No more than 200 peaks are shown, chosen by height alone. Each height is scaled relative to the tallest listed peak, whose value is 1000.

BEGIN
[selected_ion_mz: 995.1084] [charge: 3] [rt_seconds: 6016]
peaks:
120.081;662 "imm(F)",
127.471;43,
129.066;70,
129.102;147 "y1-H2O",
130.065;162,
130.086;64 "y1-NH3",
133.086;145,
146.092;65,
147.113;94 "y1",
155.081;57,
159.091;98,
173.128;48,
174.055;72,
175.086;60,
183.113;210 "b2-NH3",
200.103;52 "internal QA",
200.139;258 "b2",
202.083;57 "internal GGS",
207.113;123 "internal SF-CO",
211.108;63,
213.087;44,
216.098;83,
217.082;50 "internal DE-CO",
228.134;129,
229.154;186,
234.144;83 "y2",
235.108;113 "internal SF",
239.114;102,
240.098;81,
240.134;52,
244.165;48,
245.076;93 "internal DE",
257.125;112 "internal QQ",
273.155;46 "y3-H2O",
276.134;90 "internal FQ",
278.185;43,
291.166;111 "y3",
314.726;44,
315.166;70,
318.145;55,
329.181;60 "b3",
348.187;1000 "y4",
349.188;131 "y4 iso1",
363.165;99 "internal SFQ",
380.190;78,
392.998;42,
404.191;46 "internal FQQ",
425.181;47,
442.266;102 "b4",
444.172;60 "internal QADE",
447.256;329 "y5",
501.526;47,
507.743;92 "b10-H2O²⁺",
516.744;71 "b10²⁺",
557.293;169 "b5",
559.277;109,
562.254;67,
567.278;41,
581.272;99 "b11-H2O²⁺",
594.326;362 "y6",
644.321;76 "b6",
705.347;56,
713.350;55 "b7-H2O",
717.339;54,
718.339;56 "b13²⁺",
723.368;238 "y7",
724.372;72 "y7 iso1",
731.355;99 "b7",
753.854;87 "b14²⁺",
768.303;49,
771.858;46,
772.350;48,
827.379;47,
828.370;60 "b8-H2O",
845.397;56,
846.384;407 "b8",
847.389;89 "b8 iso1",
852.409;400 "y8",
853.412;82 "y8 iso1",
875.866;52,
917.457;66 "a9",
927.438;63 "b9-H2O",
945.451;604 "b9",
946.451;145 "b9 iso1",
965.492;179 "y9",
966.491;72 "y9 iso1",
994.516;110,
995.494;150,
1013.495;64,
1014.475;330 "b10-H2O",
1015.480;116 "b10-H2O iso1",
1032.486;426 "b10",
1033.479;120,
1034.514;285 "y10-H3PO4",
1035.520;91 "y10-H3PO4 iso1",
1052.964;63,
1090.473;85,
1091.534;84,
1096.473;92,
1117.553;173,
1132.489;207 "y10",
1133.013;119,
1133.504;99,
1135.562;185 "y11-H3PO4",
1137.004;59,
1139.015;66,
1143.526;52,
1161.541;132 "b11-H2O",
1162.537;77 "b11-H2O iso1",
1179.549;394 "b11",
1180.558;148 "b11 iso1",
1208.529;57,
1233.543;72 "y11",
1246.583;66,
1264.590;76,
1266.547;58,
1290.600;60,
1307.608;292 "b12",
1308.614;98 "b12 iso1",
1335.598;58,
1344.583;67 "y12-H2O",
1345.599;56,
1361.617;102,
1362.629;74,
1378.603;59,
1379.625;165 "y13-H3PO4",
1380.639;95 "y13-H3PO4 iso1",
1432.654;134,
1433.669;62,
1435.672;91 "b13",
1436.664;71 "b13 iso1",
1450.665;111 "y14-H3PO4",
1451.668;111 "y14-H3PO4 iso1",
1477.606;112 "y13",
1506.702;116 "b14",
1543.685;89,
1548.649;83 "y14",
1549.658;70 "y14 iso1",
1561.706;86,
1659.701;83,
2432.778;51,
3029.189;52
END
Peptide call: KAELDSSDVSFQQADETS[Phospho]LEEFVGGSK
How sure: 99%
Chemical formula: C123H192N31O53P
Theoretical neutral mass: 2982.3019 Da
Precursor mass error: +0.5 ppm
Intensity explained: 69%
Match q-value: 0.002
Precursor neutral mass: 2982.303 Da
Order not shown by the fragments: K1-A2, D15-E16

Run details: Source species: Marchantia polymorpha. Digest: trypsin. The measurements used Orbitrap Exploris 480 as the mass spectrometer and HCD for fragmentation.